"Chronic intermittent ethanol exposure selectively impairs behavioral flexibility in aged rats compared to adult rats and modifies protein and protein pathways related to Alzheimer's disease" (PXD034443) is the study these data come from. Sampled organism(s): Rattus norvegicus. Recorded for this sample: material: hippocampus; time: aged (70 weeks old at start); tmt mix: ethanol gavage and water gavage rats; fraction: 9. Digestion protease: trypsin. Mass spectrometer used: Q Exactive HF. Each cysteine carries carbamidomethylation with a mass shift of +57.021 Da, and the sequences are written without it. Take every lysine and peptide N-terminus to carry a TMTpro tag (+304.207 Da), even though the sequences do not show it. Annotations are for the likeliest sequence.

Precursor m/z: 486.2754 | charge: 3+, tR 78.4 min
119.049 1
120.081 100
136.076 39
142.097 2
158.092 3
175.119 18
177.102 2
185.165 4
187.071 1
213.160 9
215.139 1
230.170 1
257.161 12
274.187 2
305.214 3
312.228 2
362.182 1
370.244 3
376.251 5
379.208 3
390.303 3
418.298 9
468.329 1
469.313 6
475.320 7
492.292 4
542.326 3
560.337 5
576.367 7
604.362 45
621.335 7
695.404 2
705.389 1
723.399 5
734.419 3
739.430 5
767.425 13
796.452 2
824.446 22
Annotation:
175.119	y1 +R
379.208	y3 +FG
492.292	y4 +I
621.335	y5 +E
734.419	y6 +I
376.251	b1 +A
560.337	b3 +PS
723.399	b4 +Y
158.092	y1-NH3
362.182	y3-NH3
542.326	b3-H2O
705.389	b4-H2O
695.404	a4
120.081	immonium F
136.076	immonium Y
305.214	cleaved tag
Putative peptide: APSYIEIFGR, 99%
Intensity explained: 56%
Residues whose order the peaks leave open: P2-S3, F8-G9